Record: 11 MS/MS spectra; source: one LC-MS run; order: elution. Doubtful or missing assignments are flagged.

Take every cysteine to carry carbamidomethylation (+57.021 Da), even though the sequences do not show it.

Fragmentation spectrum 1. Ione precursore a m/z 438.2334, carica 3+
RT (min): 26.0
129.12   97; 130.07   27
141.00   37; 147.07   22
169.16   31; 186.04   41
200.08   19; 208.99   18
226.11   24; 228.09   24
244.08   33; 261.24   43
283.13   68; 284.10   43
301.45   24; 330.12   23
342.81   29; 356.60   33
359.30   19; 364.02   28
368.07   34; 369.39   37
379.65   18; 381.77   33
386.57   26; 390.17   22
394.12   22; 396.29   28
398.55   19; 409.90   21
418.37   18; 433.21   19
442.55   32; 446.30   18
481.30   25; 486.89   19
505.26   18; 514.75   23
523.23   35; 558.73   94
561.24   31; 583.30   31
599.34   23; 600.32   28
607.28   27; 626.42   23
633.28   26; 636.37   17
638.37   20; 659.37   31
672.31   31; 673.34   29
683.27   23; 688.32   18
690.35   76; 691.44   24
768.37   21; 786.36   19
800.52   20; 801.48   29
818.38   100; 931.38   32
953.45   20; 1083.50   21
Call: VPANIKEDNANK, 99%
Calculated mass: 1311.6783 Da | Intensity explained: 33% | Neutral mass: 1311.678 Da
Fragment assignments:
mz,ion
147.07,y1 +K
261.24,y2 +N
446.30,y4 +NA
561.24,y5 +D
690.35,y6 +E
818.38,y7 +K
409.90,y7²⁺
931.38,y8 +I
523.23,y9²⁺ +N
558.73,y10²⁺ +A
607.28,y11²⁺ +P
129.12,y1-H2O
169.16,a2
691.44,y6 isotope

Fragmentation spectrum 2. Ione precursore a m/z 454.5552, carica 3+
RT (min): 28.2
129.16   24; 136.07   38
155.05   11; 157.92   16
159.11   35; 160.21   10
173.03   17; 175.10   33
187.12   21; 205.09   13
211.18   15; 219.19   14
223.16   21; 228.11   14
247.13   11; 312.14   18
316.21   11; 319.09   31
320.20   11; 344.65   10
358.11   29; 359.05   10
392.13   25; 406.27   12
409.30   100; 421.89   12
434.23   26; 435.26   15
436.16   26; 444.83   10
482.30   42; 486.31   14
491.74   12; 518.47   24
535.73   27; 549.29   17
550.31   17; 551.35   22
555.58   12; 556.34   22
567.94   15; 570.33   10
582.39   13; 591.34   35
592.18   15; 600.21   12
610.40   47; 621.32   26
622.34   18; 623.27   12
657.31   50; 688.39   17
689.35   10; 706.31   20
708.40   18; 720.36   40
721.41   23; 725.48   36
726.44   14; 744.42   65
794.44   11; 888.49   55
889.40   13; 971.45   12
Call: VQVM[+15.9949]YDKYSGR, 99%
Calculated mass: 1360.6445 Da | Intensity explained: 28% | Neutral mass: 1360.644 Da
Fragment assignments:
mz,ion
175.10,y1 +R
482.30,y4 +YSG
610.40,y5 +K
725.48,y6 +D
888.49,y7 +Y
444.83,y7²⁺
518.47,y8²⁺ +M[+15.9949]
567.94,y9²⁺ +V
228.11,b2 +VQ
708.40,y6-NH3
211.18,b2-NH3
319.09,y3 or b5²⁺
136.07,Y immonium
726.44,y6 isotope
889.40,y7 isotope

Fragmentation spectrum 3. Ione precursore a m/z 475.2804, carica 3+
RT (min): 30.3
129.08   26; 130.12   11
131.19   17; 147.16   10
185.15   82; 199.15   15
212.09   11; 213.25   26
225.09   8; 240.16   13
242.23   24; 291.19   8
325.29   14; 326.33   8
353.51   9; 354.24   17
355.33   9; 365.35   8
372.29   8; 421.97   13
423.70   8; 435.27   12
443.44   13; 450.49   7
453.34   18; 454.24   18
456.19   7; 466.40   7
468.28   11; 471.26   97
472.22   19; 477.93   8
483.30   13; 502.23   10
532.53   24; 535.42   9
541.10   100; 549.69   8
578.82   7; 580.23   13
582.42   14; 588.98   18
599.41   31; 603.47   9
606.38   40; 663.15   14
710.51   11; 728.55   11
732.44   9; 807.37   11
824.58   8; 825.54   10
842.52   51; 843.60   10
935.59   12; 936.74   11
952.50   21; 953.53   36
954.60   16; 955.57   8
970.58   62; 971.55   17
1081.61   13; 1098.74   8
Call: VILQQNEKPNLK, 99%
Calculated mass: 1422.8195 Da | Intensity explained: 57% | Neutral mass: 1422.819 Da
Fragment assignments:
mz,ion
147.16,y1 +K
471.26,y4 +PNL
599.41,y5 +K
728.55,y6 +E
842.52,y7 +N
421.97,y7²⁺
970.58,y8 +Q
1098.74,y9 +Q
549.69,y9²⁺
606.38,y10²⁺ +L
663.15,y11²⁺ +I
213.25,b2 +VI
582.42,b5 +LQQ
825.54,b7 +NE
953.53,b8 +K
242.23,y2-H2O
453.34,y4-H2O
824.58,y7-H2O
952.50,y8-H2O
1081.61,y9-NH3
935.59,b8-H2O
468.28,b8-H2O²⁺
185.15,a2
472.22,y4 isotope
843.60,y7 isotope
954.60,b8 isotope
971.55,y8 isotope

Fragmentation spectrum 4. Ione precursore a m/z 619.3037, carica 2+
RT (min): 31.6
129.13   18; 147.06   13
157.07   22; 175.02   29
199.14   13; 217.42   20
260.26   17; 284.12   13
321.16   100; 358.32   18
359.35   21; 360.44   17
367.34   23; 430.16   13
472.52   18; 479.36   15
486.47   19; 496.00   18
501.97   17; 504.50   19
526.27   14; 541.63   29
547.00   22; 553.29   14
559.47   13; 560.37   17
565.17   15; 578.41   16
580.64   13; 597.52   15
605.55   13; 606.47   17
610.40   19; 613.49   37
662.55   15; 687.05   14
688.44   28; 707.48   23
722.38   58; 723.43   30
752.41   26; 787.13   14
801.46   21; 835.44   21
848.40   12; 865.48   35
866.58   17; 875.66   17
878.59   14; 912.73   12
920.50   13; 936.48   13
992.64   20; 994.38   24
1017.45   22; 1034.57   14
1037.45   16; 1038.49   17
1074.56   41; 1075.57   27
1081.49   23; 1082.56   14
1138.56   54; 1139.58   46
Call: VGSELM[+15.9949]ESEIK, 99%
Calculated mass: 1236.5908 Da | Intensity explained: 24% | Neutral mass: 1236.593 Da
Fragment assignments:
mz,ion
147.06,y1 +K
260.26,y2 +I
752.41,y6
865.48,y7 +L
994.38,y8 +E
1081.49,y9 +S
1138.56,y10 +G
157.07,b2 +VG
848.40,y7-NH3
129.13,a2 or y1-H2O
610.40,p-H2O²⁺
866.58,y7 isotope
1082.56,y9 isotope
1139.58,y10 isotope

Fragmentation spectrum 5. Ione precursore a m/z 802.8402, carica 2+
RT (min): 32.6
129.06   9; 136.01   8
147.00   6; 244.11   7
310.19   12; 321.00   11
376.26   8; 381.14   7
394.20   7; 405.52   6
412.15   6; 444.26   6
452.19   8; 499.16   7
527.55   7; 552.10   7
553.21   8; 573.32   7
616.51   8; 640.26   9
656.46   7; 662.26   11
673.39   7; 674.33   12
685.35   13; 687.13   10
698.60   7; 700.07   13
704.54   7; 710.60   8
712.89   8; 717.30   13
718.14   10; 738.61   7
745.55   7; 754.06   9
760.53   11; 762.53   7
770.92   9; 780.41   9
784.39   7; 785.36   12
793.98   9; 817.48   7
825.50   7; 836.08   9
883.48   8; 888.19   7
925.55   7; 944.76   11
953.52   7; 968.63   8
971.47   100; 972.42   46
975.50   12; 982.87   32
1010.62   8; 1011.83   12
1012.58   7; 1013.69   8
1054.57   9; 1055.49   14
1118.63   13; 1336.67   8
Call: NGPSMM[+15.9949]PGGSYEAYK, 90%; alternatively NGPSM[+15.9949]MPGGSYEAYK, 5%
Calculated mass: 1603.6647 Da | Intensity explained: 37% | Source protein: 6-phosphogluconate dehydrogenase, decarboxylating 2 (PGD2, Q9FWA3) | Neutral mass: 1603.666 Da
Fragment assignments, assuming the first:
mz,ion
147.00,y1 +K
310.19,y2 +Y
381.14,y3 +A
673.39,y5 +YE
760.53,y6 +S
971.47,y9 +PGG
1118.63,y10 +M[+15.9949]
1336.67,y12 +SM
717.30,y13²⁺ +P
129.06,y1-H2O
656.46,y5-NH3
953.52,y9-H2O
793.98,p-H2O²⁺
136.01,Y immonium
972.42,y9 isotope

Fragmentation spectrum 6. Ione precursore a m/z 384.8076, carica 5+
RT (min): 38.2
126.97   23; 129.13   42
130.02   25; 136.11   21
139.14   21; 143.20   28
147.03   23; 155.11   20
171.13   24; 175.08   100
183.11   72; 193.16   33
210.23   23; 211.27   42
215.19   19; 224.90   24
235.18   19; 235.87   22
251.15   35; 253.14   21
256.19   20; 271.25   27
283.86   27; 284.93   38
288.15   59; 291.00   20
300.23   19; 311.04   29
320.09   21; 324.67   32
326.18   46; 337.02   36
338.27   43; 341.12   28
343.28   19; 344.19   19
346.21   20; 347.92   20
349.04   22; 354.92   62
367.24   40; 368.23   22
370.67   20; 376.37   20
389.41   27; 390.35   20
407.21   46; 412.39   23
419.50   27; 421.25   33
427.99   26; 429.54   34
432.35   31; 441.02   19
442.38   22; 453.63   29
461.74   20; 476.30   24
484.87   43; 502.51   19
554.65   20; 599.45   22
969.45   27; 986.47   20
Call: GPDHPHEAQKPLDLPIR, 99%
Calculated mass: 1919.0013 Da | Intensity explained: 22% | Source protein: Large ribosomal subunit protein uL13c (RPL13, Q9SYL9) | Neutral mass: 1919.002 Da
Fragment assignments:
mz,ion
175.08,y1 +R
288.15,y2 +I
193.16,y3²⁺ +P
155.11,b2 +GP
407.21,b4 +DH
421.25,b8²⁺
969.45,b9 +Q
271.25,y2-NH3
367.24,y3-H2O
412.39,y7²⁺ or b8-H2O²⁺

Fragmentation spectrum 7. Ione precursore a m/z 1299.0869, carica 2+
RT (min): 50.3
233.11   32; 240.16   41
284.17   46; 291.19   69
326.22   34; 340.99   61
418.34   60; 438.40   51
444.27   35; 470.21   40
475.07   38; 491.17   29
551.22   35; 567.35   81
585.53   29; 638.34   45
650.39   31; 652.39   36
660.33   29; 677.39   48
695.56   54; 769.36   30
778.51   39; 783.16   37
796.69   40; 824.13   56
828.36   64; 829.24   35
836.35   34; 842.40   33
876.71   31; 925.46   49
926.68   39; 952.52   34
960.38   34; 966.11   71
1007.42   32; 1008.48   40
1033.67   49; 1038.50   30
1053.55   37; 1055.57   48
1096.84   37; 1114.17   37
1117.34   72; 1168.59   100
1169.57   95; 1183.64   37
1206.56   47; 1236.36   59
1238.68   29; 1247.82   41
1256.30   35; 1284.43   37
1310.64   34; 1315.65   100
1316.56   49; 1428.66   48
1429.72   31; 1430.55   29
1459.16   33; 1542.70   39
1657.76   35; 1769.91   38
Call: ADVSDPDQINNLFDQTEQEFGSK, 99%
Calculated mass: 2596.1565 Da | Intensity explained: 32% | Neutral mass: 2596.159 Da
Fragment assignments:
mz,ion
291.19,y3 +GSK
438.40,y4 +F
567.35,y5 +E
925.46,y8 +TEQ
1053.55,y9 +Q
1168.59,y10 +D
1315.65,y11 +F
1428.66,y12 +L
1542.70,y13 +N
1769.91,y15 +IN
828.36,b8
1055.57,b10 +IN
470.21,b5-H2O
1038.50,b10-NH3
585.53,b6 or b11²⁺
829.24,b8 isotope
1316.56,y11 isotope

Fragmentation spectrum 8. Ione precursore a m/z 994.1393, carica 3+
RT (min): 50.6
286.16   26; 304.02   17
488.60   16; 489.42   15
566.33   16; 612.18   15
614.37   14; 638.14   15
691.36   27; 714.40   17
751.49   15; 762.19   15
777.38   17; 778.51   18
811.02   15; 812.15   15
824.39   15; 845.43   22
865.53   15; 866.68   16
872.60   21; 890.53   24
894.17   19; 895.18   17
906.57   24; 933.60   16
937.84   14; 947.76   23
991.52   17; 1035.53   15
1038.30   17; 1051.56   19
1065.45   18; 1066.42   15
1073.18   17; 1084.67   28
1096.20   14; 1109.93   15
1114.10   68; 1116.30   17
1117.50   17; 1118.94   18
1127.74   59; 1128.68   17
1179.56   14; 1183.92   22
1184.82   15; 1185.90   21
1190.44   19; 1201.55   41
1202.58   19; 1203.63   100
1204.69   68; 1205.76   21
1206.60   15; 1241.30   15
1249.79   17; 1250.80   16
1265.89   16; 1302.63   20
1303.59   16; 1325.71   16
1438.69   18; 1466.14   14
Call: SSEFYISGESYAGHYVPQLAEVIYDR, 99%
Calculated mass: 2979.3927 Da | Intensity explained: 30% | Neutral mass: 2979.396 Da
Fragment assignments:
mz,ion
566.33,y4
865.53,y7 +AEV
1203.63,y10 +PQL
1302.63,y11 +V
947.76,y16²⁺
1127.74,y20²⁺
1265.89,y22²⁺ +YI
304.02,b3 +SSE
614.37,b5 +FY
937.84,b17²⁺
777.38,y6-NH3
286.16,b3-H2O
1204.69,y10 isotope

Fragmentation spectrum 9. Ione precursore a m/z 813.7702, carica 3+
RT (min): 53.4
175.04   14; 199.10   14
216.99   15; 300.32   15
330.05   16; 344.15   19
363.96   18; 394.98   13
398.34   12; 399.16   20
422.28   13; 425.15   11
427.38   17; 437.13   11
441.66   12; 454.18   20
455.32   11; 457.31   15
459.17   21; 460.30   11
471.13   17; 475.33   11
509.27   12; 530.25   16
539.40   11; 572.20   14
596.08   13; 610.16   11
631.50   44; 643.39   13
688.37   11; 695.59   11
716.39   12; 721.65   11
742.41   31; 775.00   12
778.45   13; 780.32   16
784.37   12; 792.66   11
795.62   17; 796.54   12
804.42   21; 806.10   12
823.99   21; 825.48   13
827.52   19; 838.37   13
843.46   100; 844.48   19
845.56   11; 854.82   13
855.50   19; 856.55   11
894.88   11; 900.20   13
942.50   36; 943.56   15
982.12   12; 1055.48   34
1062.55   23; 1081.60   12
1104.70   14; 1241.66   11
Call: TNQLVWIPFVDAIVPDVDLER, 99%
Calculated mass: 2438.2846 Da | Intensity explained: 39% | Neutral mass: 2438.289 Da
Fragment assignments:
mz,ion
175.04,y1 +R
631.50,y5
843.46,y7 +PD
422.28,y7²⁺
942.50,y8 +V
1055.48,y9 +I
1241.66,y11 +DA
344.15,b3 +TNQ
457.31,b4 +L
742.41,b6 +VW
855.50,b7 +I
199.10,b2-NH3
1081.60,b9-H2O
827.52,a7
844.48,y7 isotope
856.55,b7 isotope
943.56,y8 isotope

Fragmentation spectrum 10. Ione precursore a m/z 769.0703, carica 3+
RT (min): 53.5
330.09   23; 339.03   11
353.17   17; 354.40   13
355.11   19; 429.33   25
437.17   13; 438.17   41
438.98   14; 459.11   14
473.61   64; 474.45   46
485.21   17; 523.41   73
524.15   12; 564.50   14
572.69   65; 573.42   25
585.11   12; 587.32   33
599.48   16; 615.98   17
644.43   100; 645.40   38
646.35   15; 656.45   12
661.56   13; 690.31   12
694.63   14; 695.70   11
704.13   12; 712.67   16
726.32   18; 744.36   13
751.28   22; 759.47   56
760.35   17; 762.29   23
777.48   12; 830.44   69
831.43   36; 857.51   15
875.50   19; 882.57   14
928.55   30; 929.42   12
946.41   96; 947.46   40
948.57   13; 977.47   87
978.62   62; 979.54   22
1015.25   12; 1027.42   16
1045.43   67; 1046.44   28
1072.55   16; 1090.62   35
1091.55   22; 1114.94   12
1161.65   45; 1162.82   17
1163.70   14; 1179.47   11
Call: M[+15.9949]PDVAMTLAVVALFADGPTTIR, 70%; alternatively MPDVAM[+15.9949]TLAVVALFADGPTTIR, 30%
Neutral mass: 2304.189 Da
Fragment assignments, assuming the first:
mz,ion
587.32,y5
644.43,y6 +G
759.47,y7 +D
830.44,y8 +A
977.47,y9 +F
1090.62,y10 +L
1161.65,y11 +A
459.11,b4
762.29,b7 +AMT
875.50,b8 +L
946.41,b9 +A
1045.43,b10 +V
572.69,b11²⁺ +V
1072.55,y10-H2O
599.48,b12-H2O²⁺
645.40,y6 isotope
760.35,y7 isotope
947.46,b9 isotope
978.62,y9 isotope
1046.44,b10 isotope
1091.55,y10 isotope
1162.82,y11 isotope

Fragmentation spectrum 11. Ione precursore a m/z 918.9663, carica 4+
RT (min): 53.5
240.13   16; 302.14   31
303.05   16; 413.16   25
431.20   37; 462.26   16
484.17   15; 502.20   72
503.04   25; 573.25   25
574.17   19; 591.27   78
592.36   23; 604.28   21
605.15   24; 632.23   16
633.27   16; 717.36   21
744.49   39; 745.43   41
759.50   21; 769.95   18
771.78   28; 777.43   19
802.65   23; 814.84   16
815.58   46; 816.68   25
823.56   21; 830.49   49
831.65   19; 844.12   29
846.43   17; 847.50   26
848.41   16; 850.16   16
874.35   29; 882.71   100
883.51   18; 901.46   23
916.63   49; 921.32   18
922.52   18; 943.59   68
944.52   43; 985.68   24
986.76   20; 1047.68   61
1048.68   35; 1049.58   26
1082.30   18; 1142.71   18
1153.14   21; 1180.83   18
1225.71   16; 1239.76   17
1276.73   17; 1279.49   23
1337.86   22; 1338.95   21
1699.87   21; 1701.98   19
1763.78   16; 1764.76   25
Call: [+42.0106]-SGDEAAPVVVPPPVAEPAAIPEDM[+15.9949]DLMTALELTLR, 85%; alternatively [+42.0106]-SGDEAAPVVVPPPVAEPAAIPEDMDLM[+15.9949]TALELTLR, 5%
Calculated mass: 3671.8314 Da | Intensity explained: 35% | Source protein: Small ribosomal subunit protein eS12z (RPS12A, Q9S9P1) | Neutral mass: 3671.836 Da
Fragment assignments, assuming the first:
mz,ion
744.49,y6
815.58,y7 +A
916.63,y8 +T
1047.68,y9 +M
882.71,y15²⁺
302.14,b3 +[+42.0106]-SGD
431.20,b4 +E
502.20,b5 +A
573.25,b6 +A
1142.71,y10-H2O
413.16,b4-H2O
484.17,b5-H2O
1763.78,y15 or y34-H2O²⁺
503.04,b5 isotope
816.68,y7 isotope
1048.68,y9 isotope

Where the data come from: Material from Arabidopsis thaliana was analysed. The sample: treatment: CLE45 peptide; material: roots; dose: 20 nM; time: 3 h treatment; extract: anti-GFP immunoprecipitate, gel lane 15-250 kDa. Proteins were proteolysed with trypsin. Acquisition instrument: Orbitrap Fusion. MS2 resolution: low (0.5 m/z tolerance).